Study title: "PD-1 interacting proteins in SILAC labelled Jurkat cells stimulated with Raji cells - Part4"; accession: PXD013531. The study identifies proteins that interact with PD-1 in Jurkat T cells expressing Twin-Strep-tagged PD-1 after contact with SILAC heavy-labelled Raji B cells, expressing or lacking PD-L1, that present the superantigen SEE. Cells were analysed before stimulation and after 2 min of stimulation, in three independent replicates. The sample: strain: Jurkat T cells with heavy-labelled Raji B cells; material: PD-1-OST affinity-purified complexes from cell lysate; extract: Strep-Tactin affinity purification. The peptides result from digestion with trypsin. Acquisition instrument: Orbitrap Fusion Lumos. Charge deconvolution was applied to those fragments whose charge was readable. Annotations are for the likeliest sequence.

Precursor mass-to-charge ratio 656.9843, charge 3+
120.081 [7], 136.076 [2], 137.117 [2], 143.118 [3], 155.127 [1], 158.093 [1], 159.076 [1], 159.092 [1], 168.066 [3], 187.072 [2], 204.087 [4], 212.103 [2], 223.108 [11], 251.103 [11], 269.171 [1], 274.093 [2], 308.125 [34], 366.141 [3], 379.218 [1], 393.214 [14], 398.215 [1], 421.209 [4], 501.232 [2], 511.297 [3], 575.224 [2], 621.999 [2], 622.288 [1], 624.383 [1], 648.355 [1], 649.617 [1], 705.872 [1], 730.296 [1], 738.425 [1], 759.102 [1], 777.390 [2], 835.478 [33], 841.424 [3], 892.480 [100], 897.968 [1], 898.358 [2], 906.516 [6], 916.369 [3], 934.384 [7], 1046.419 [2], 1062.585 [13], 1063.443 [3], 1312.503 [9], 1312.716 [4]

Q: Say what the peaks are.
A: {"y_7": 835.478, "F immonium": 120.081, "y_8": 906.516, "b_10": 916.369, "b_11": 1063.443, "y_4": 511.297, "y_16²⁺": 841.424, "b_5": 501.232, "b_10-H2O": 898.358, "b_2": 187.072, "y_1-H2O": 137.117, "b_11-NH3": 1046.419, "y_3": 398.215, "y_6": 738.425, "y_5": 624.383, "y_2": 269.171, "a_2": 159.076, "y_1": 155.127}

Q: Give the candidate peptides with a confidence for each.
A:
* DATNVGDEGGFAPNILENK[Label:13C(6)15N(2)] (prob. 0.99)

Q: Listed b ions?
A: b2, b5, b10 and b11.